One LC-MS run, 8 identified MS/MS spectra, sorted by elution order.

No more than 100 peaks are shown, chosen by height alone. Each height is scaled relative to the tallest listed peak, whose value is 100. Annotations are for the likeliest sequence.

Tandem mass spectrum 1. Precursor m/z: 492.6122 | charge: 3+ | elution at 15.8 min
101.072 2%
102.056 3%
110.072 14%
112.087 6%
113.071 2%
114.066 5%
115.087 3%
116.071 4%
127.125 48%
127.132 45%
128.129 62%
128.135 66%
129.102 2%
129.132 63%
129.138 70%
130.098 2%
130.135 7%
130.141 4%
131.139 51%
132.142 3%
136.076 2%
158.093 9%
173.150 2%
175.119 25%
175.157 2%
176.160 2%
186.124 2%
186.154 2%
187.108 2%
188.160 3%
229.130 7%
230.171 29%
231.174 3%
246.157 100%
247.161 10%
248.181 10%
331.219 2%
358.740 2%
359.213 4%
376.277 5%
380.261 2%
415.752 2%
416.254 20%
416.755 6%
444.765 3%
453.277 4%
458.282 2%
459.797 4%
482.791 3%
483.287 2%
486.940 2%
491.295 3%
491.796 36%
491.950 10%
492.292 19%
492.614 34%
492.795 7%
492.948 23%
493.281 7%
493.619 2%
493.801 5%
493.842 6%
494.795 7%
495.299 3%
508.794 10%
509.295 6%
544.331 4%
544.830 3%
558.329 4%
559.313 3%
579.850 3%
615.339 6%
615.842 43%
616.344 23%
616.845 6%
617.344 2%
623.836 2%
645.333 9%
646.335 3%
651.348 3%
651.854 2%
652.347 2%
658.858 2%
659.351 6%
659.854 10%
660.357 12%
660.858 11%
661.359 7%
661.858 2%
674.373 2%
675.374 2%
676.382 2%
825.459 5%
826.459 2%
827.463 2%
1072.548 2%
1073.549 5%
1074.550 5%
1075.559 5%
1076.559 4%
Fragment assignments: 101.072 [imm(Q)], 102.056 [imm(E)], 112.087 [imm(R-NH3)], 127.125 [reporter], 127.132 [reporter], 128.129 [reporter], 128.135 [reporter], 129.132 [reporter], 129.138 [reporter], 130.135 [reporter], 130.141 [reporter], 131.139 [reporter], 132.142 [reporter isotope], 158.093 [y1-NH3], 175.119 [y1], 229.130 [y2-NH3], 230.171 [cleaved tag], 231.174 [cleaved tag isotope], 246.157 [y2], 247.161 [y2 isotope], 331.219 [a1], 358.740 [b2 2+], 359.213 [b1], 416.254 [b3 2+], 416.755 [b3 2+ isotope], 444.765 [b4 2+], 486.940 [precursor-NH3 3+], 492.614 [precursor 3+], 492.948 [precursor 3+ isotope], 493.281 [precursor 3+ 2nd isotope], 493.619 [precursor 3+ 3rd isotope], 508.794 [b5 2+], 509.295 [b5 2+ isotope], 558.329 [b6 2+], 559.313 [y8 2+], 615.842 [b7 2+], 616.344 [b7 2+ isotope], 616.845 [b7 2+ 2nd isotope], 617.344 [b7 2+ 3rd isotope], 645.333 [y6], 646.335 [y6 isotope]
Potential peptides: {"[+229.1629]-EK[+229.1629]DGQVDAR": "confident, 99%"}

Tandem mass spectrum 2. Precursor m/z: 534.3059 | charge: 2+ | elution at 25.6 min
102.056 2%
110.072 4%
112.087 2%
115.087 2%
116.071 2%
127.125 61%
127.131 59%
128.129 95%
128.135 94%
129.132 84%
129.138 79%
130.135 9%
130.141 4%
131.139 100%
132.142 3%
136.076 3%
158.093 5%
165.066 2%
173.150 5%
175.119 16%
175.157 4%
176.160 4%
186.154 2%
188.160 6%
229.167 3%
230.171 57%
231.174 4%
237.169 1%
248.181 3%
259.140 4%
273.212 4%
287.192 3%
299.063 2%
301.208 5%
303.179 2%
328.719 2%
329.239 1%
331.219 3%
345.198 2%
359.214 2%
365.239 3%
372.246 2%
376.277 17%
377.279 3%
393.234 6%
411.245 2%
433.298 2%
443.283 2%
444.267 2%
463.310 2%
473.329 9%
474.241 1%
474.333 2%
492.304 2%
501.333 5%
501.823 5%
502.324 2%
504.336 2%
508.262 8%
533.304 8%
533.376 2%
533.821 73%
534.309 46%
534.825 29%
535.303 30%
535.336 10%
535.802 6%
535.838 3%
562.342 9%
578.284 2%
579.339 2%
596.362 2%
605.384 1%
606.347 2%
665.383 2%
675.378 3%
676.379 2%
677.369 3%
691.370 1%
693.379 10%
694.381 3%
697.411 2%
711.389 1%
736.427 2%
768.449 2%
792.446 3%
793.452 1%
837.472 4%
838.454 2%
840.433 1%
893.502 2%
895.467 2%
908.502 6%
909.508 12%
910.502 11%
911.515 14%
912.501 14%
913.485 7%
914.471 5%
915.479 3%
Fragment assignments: 112.087 [imm(R-NH3)], 127.125 [reporter], 127.131 [reporter], 128.129 [reporter], 128.135 [reporter], 129.132 [reporter], 129.138 [reporter], 130.135 [reporter], 130.141 [reporter], 131.139 [reporter], 132.142 [reporter isotope], 136.076 [imm(Y)], 158.093 [y1-NH3], 175.119 [y1], 230.171 [cleaved tag], 231.174 [cleaved tag isotope], 259.140 [y2-NH3], 365.239 [a1], 393.234 [b1], 492.304 [b2], 534.309 [precursor 2+], 579.339 [b3], 665.383 [a4], 675.378 [y6], 676.379 [y6 isotope], 693.379 [b4], 694.381 [b4 isotope], 792.446 [b5], 793.452 [b5 isotope], 893.502 [b6]
Potential peptides: {"[+229.1629]-YVSNVTR": "confident, 98%"}

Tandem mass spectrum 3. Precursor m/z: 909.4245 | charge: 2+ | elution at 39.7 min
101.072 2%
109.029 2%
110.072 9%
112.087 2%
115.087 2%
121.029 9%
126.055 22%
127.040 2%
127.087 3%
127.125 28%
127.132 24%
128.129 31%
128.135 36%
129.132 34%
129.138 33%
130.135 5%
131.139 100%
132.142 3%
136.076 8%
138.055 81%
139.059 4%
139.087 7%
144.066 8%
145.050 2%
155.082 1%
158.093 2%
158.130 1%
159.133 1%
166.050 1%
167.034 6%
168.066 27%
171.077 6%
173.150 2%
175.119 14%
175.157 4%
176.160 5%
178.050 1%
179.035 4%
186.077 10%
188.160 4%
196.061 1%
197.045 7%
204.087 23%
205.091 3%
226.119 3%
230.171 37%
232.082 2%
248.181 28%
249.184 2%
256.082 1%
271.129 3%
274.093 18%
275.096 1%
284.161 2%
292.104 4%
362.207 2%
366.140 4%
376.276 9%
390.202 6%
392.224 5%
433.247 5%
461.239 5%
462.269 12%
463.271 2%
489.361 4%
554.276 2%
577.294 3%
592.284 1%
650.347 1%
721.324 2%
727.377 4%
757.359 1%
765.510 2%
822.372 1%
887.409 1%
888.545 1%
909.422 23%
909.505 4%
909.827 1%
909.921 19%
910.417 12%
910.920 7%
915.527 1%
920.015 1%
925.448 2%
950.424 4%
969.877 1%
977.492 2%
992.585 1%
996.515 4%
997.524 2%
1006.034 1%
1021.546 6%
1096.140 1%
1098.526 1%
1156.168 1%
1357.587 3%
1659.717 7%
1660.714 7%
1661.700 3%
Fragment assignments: 101.072 [imm(Q)], 112.087 [imm(R-NH3)], 127.125 [reporter], 127.132 [reporter], 128.129 [reporter], 128.135 [reporter], 129.132 [reporter], 129.138 [reporter], 130.135 [reporter], 131.139 [reporter], 132.142 [reporter isotope], 136.076 [imm(Y)], 158.093 [y1-NH3], 175.119 [y1], 230.171 [cleaved tag], 362.207 [a1], 390.202 [b1], 433.247 [a2], 461.239 [b2], 462.269 [y4], 463.271 [y4 isotope], 577.294 [y5], 592.284 [b3], 721.324 [b4], 822.372 [b5], 909.422 [precursor 2+], 909.921 [precursor 2+ isotope], 910.417 [precursor 2+ 2nd isotope], 910.920 [precursor 2+ 3rd isotope], 925.448 [y8], 950.424 [b7]
Potential peptides: {"[+229.1629]-C[+57.0215]AMETAGYQDTVSR": "confident, 99%"}

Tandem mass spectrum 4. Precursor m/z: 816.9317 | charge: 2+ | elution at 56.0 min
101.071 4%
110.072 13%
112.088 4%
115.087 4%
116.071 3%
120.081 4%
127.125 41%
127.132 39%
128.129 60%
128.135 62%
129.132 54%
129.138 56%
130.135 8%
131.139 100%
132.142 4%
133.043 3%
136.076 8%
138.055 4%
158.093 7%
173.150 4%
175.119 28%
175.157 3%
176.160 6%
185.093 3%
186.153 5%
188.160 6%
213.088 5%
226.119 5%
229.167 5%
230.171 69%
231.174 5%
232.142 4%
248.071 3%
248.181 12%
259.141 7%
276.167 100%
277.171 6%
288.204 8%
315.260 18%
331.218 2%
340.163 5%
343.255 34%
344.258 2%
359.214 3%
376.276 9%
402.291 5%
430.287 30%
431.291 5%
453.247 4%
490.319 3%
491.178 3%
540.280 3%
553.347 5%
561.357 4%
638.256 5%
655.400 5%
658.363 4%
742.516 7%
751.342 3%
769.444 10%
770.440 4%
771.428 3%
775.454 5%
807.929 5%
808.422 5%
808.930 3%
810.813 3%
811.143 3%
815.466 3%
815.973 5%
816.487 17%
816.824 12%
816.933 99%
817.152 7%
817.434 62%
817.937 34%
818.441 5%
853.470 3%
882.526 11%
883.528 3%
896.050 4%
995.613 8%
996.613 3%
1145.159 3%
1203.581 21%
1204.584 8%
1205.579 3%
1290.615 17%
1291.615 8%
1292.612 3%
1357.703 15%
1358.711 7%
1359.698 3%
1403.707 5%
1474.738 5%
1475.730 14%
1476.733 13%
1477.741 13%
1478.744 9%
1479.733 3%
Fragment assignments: 101.071 [imm(Q)], 112.088 [imm(R-NH3)], 127.125 [reporter], 127.132 [reporter], 128.129 [reporter], 128.135 [reporter], 129.132 [reporter], 129.138 [reporter], 130.135 [reporter], 131.139 [reporter], 132.142 [reporter isotope], 133.043 [imm(C(cam))], 158.093 [y1-NH3], 175.119 [y1], 185.093 [internal SP], 226.119 [internal PQ], 230.171 [cleaved tag], 231.174 [cleaved tag isotope], 248.071 [internal SC[+57.0215]], 259.141 [y2-NH3], 276.167 [y2], 277.171 [y2 isotope], 315.260 [a1], 340.163 [internal PQN], 343.255 [b1], 344.258 [b1 isotope], 402.291 [a2], 430.287 [b2], 431.291 [b2 isotope], 453.247 [internal PQNL], 638.256 [y5], 655.400 [b4], 751.342 [y6], 769.444 [b5], 770.440 [b5 isotope], 807.929 [precursor-H2O 2+], 816.933 [precursor 2+], 817.434 [precursor 2+ isotope], 817.937 [precursor 2+ 2nd isotope], 818.441 [precursor 2+ 3rd isotope], 882.526 [b6], 883.528 [b6 isotope], 995.613 [b7], 996.613 [b7 isotope], 1203.581 [y10], 1204.584 [y10 isotope], 1205.579 [y10 2nd isotope], 1290.615 [y11], 1291.615 [y11 isotope], 1292.612 [y11 2nd isotope], 1357.703 [b10], 1358.711 [b10 isotope]
Potential peptides: {"[+229.1629]-LSPQNLISC[+57.0215]DTR": "confident, 99%"}

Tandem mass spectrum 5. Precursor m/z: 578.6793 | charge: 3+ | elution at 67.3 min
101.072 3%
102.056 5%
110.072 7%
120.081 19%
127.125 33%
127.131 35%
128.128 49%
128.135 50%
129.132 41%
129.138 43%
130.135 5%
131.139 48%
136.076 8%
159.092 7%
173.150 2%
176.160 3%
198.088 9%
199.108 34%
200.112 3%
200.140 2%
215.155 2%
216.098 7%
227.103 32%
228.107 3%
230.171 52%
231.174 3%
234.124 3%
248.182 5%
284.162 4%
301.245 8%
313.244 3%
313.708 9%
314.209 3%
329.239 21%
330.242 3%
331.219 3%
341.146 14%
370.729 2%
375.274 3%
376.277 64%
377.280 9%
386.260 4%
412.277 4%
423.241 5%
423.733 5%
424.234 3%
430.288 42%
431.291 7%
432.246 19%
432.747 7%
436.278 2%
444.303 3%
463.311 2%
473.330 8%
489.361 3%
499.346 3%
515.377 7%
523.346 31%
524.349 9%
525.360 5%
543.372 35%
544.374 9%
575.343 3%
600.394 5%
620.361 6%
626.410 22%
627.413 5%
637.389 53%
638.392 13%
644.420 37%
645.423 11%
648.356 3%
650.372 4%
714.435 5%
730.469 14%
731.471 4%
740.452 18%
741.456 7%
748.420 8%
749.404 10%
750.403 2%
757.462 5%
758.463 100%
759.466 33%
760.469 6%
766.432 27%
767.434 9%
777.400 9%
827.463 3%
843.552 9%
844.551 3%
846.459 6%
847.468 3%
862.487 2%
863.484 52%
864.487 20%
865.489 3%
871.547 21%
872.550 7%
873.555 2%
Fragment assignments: 102.056 [imm(E)], 120.081 [imm(F)], 127.125 [reporter], 127.131 [reporter], 128.128 [reporter], 128.135 [reporter], 129.132 [reporter], 129.138 [reporter], 130.135 [reporter], 131.139 [reporter], 198.088 [internal TN-H2O], 199.108 [internal PE-CO], 200.112 [internal PE-CO isotope], 216.098 [internal TN], 227.103 [internal PE], 228.107 [internal PE isotope], 230.171 [cleaved tag], 231.174 [cleaved tag isotope], 301.245 [a1], 329.239 [b1], 330.242 [b1 isotope], 341.146 [internal PEN], 376.277 [y1], 377.280 [y1 isotope], 412.277 [b2-H2O], 423.241 [y5-H2O 2+], 423.733 [y5-NH3 2+], 424.234 [y5-NH3 2+ isotope], 430.288 [b2], 431.291 [b2 isotope], 432.246 [y5 2+], 432.747 [y5 2+ isotope], 515.377 [a3], 523.346 [y2], 524.349 [y2 isotope], 525.360 [b3-H2O], 543.372 [b3], 544.374 [b3 isotope], 620.361 [y3-NH3], 626.410 [b4-H2O], 627.413 [b4-H2O isotope], 637.389 [y3], 638.392 [y3 isotope], 644.420 [b4], 645.423 [b4 isotope], 730.469 [a5], 731.471 [a5 isotope], 740.452 [b5-H2O], 741.456 [b5-H2O isotope], 748.420 [y4-H2O], 749.404 [y4-NH3], 750.403 [y4-NH3 isotope], 758.463 [b5], 759.466 [b5 isotope], 760.469 [b5 2nd isotope], 766.432 [y4], 767.434 [y4 isotope], 843.552 [a6], 844.551 [a6 isotope], 846.459 [y5-NH3], 847.468 [y5-NH3 isotope], 863.484 [y5], 864.487 [y5 isotope], 865.489 [y5 2nd isotope], 871.547 [b6], 872.550 [b6 isotope], 873.555 [b6 2nd isotope]
Potential peptides: {"[+229.1629]-VTITNLPENFK[+229.1629]": "confident, 99%"}

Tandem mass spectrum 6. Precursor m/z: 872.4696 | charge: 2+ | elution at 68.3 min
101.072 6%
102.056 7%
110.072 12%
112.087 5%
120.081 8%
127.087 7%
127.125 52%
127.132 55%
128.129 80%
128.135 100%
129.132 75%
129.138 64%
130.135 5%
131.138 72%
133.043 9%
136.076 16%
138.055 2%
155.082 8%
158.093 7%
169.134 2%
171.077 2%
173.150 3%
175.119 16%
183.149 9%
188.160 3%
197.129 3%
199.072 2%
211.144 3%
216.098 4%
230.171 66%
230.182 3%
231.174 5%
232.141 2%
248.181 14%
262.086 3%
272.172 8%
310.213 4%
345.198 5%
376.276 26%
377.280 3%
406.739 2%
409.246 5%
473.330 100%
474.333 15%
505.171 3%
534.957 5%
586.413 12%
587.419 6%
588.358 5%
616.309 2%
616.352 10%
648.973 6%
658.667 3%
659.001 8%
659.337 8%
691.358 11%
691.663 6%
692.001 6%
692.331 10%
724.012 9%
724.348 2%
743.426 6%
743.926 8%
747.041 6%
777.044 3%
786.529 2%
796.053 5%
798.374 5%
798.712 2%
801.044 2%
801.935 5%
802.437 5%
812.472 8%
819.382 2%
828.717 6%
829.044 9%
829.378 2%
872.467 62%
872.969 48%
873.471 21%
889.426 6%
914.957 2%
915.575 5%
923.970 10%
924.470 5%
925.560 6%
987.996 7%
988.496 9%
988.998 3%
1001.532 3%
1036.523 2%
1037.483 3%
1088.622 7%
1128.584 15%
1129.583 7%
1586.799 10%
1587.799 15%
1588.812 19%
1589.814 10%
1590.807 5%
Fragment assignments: 102.056 [a1], 112.087 [imm(R-NH3)], 120.081 [imm(F)], 127.125 [reporter], 127.132 [reporter], 128.129 [reporter], 128.135 [reporter], 129.132 [reporter], 129.138 [reporter], 130.135 [reporter], 131.138 [reporter], 136.076 [imm(Y)], 158.093 [y1-NH3], 175.119 [y1], 230.171 [cleaved tag], 231.174 [cleaved tag isotope], 232.141 [y2], 588.358 [a3], 616.352 [b3], 743.426 [y10 2+], 743.926 [y10 2+ isotope], 812.472 [b5], 819.382 [y6], 872.467 [precursor 2+], 872.969 [precursor 2+ isotope], 873.471 [precursor 2+ 2nd isotope], 925.560 [b6], 1088.622 [b7], 1128.584 [y9], 1129.583 [y9 isotope]
Potential peptides: {"[+42.0106]-SEK[+229.1629]PVLYYFNGR": "confident, 99%"}

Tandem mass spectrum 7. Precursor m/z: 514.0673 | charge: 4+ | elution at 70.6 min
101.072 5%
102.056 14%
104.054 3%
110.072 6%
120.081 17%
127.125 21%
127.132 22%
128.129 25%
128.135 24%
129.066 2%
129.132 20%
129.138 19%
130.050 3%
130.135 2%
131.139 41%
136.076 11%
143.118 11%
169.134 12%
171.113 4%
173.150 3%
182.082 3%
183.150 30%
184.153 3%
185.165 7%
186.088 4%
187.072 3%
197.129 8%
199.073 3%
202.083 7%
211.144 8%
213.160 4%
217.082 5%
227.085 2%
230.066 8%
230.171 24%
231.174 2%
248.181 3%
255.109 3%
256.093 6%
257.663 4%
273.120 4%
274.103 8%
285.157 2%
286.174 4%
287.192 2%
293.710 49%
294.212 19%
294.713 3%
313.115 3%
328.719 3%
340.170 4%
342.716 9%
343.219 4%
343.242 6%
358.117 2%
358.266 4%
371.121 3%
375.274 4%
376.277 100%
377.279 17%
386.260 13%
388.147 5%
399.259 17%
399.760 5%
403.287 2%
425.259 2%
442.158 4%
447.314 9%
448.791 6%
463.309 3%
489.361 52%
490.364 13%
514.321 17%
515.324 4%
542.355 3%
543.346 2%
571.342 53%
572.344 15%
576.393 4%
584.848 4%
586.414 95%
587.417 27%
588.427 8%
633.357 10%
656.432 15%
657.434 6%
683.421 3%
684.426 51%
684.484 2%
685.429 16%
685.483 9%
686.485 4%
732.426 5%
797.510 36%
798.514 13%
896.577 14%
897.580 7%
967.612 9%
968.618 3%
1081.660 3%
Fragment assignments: 101.072 [imm(Q)], 102.056 [imm(E)], 127.125 [reporter], 127.132 [reporter], 128.129 [reporter], 128.135 [reporter], 129.132 [reporter], 129.138 [reporter], 130.135 [reporter], 131.139 [reporter], 143.118 [internal GI-CO], 171.113 [internal GI], 183.150 [internal IP-CO], 184.153 [internal IP-CO isotope], 185.165 [internal IV-CO], 186.088 [internal QG], 187.072 [internal EG], 199.073 [internal SE-H2O], 202.083 [internal NS], 211.144 [internal IP], 213.160 [internal IV], 217.082 [internal SE], 230.171 [cleaved tag], 231.174 [cleaved tag isotope], 255.109 [internal ANS-H2O], 256.093 [internal SEG-H2O], 273.120 [internal ANS], 274.103 [internal SEG], 285.157 [internal VQG], 287.192 [b1], 293.710 [y3 2+], 294.212 [y3 2+ isotope], 294.713 [y3 2+ 2nd isotope], 358.266 [a2], 376.277 [y1], 377.279 [y1 isotope], 386.260 [b2], 388.147 [internal NSEG], 489.361 [y2], 490.364 [y2 isotope], 543.346 [a4], 571.342 [b4], 572.344 [b4 isotope], 586.414 [y3], 587.417 [y3 isotope], 656.432 [a5], 657.434 [a5 isotope], 684.426 [b5], 685.429 [b5 isotope], 797.510 [b6], 798.514 [b6 isotope], 896.577 [b7], 897.580 [b7 isotope], 967.612 [b8], 968.618 [b8 isotope], 1081.660 [b9]
Potential peptides: {"[+229.1629]-GVQGIIVANSEGIPIK[+229.1629]": "confident, 99%"}

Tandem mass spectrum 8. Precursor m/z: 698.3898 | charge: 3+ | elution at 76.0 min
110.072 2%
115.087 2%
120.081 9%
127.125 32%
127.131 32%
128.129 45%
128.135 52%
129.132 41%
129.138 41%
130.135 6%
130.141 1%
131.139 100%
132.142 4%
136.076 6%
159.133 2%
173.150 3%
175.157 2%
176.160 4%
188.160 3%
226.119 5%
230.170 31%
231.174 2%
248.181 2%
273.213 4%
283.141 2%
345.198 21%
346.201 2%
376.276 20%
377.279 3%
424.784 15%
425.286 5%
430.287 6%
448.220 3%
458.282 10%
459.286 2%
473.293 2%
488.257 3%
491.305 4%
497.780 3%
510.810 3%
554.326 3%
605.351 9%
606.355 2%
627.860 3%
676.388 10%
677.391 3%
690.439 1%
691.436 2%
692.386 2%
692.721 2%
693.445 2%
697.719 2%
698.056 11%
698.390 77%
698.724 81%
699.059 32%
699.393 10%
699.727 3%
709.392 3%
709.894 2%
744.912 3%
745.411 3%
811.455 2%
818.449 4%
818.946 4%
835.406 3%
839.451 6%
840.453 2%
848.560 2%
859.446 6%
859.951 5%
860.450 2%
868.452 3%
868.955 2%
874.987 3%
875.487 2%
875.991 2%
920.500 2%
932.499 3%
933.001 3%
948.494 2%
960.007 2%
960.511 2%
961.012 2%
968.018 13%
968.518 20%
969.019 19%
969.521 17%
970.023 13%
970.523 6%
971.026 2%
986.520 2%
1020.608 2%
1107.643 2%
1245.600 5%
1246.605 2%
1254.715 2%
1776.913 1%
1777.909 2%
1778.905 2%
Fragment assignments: 120.081 [imm(F)], 127.125 [reporter], 127.131 [reporter], 128.129 [reporter], 128.135 [reporter], 129.132 [reporter], 129.138 [reporter], 130.135 [reporter], 130.141 [reporter], 131.139 [reporter], 132.142 [reporter isotope], 136.076 [imm(Y)], 230.170 [cleaved tag], 231.174 [cleaved tag isotope], 345.198 [b1], 346.201 [b1 isotope], 376.276 [y1], 377.279 [y1 isotope], 424.784 [y3 2+], 425.286 [y3 2+ isotope], 430.287 [a2], 458.282 [b2], 459.286 [b2 isotope], 473.293 [y2-H2O], 491.305 [y2], 510.810 [y5 2+], 554.326 [y6 2+], 605.351 [b3], 606.355 [b3 isotope], 627.860 [y7 2+], 676.388 [b4], 677.391 [b4 isotope], 692.386 [precursor-H2O 3+], 692.721 [precursor-H2O 3+ isotope], 698.390 [precursor 3+], 698.724 [precursor 3+ isotope], 699.059 [precursor 3+ 2nd isotope], 699.393 [precursor 3+ 3rd isotope], 709.392 [y8 2+], 709.894 [y8 2+ isotope], 744.912 [y9 2+], 745.411 [y9 2+ isotope], 811.455 [a5], 818.449 [y10 2+], 818.946 [y10 2+ isotope], 839.451 [b5], 840.453 [b5 isotope], 848.560 [y3], 859.446 [b11 2+], 859.951 [b11 2+ isotope], 860.450 [b11 2+ 2nd isotope], 874.987 [y11 2+], 875.487 [y11 2+ isotope], 875.991 [y11 2+ 2nd isotope], 968.518 [b6-H2O], 969.521 [b6-H2O isotope], 970.523 [b6-H2O 2nd isotope], 986.520 [b6], 1020.608 [y5], 1107.643 [y6], 1245.600 [b9], 1246.605 [b9 isotope], 1254.715 [y7]
Potential peptides: {"[+229.1629]-DIFAYFSGDK[+229.1629]DK[+229.1629]": "confident, 99%"}

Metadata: The biological source of the sample is Oreochromis niloticus niloticus. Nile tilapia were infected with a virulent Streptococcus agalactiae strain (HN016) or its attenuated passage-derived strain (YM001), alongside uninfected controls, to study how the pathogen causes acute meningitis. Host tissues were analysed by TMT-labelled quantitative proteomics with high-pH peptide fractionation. Conditions of this sample: fraction: 5. The protease here was trypsin. Run on Q Exactive, fragmented with HCD.